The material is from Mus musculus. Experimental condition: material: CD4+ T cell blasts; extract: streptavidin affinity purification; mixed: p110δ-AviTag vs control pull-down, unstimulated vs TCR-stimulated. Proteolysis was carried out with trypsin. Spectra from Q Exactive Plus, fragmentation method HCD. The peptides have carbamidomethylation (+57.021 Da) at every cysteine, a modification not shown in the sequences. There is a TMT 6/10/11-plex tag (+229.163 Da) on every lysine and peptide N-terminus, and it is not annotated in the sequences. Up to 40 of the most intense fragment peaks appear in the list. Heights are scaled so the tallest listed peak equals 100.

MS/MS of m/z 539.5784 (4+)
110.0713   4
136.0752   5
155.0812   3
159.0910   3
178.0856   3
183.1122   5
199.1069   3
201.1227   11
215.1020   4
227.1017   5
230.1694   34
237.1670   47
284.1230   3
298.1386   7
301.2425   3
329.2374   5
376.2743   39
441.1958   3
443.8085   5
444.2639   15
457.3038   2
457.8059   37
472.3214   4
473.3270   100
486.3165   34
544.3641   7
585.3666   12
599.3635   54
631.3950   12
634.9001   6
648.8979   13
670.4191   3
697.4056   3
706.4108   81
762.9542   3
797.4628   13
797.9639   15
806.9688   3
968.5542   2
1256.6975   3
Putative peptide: VDLKGPEVDISAPK
Posterior probability: 0.99
Formula: C89[13C]12H170N19[15N]3O28
Bond coverage: 11 of 13
Source protein: AHNAK nucleoprotein (Ahnak, E9Q616)
Protein positions: 3055-3068
Precursor neutral mass: 2154.284 Da
Residues the ladder does not order: L3-K4, P6-E7
Peak labels:
- 155.0812: internal GP
- 183.1122: internal IS-H2O
- 199.1069: internal PE-CO
- 201.1227: internal IS
- 215.1020: internal VD
- 227.1017: internal PE
- 230.1694: cleaved tag
- 237.1670: y2 2+
- 284.1230: internal GPE
- 301.2425: a1
- 329.2374: b1
- 376.2743: y1
- 441.1958: internal PEVD
- 444.2639: b2
- 457.8059: b4 2+
- 473.3270: y2
- 486.3165: b5 2+
- 544.3641: y3
- 599.3635: b7 2+
- 631.3950: y4
- 648.8979: b8 2+
- 697.4056: b9-H2O 2+
- 706.4108: b9 2+
- 762.9542: b10 2+
- 797.4628: b11-H2O 2+
- 797.9639: b11-H2O 2+ iso1